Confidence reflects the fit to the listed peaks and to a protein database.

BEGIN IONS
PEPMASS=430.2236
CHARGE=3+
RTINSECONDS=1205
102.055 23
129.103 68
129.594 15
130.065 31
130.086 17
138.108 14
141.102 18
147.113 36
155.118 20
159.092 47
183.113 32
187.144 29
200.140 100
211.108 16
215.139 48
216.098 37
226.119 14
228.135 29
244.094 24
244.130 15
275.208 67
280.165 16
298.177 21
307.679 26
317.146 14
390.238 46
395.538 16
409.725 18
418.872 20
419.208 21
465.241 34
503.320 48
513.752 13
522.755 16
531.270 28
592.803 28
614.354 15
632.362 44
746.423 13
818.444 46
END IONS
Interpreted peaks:
147.113	y1
275.208	y2
138.108	y2++
390.238	y3
503.320	y4
632.362	y5
818.444	y6
409.725	y6++
531.270	y8++
228.135	b2
129.103	y1-H2O
130.086	y1-NH3
129.594	y2-NH3++
614.354	y5-H2O
307.679	y5-H2O++
465.241	y7-H2O++
522.755	y8-NH3++
211.108	b2-NH3
200.140	a2
216.098	int NE-CO
244.094	int NE
244.130	int DK
102.055	imm. E
159.092	imm. W
Assignment: NLNEWEIDKK
Probability correct: 99%
Alternatives: none
Modified residues: none; Chemical formula: C57H89N15O19; Mass error: +2.4 ppm; Matched intensity: 70%; Bond coverage: 7 of 9; Protein match: Histidinol dehydrogenase (hisD, P60862); Position in protein: 101-110

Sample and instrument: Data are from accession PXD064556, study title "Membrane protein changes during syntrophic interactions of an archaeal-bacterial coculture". Organisms in this study: Nitratidesulfovibrio vulgaris str. Hildenborough and Methanococcus maripaludis S2. The sample: treatment: monoculture; material: whole cells; medium: CCMA medium, anaerobic, 37 °C; time: stationary phase. Digestion of the proteins employed trypsin. These are HCD spectra acquired on Orbitrap Exploris 480.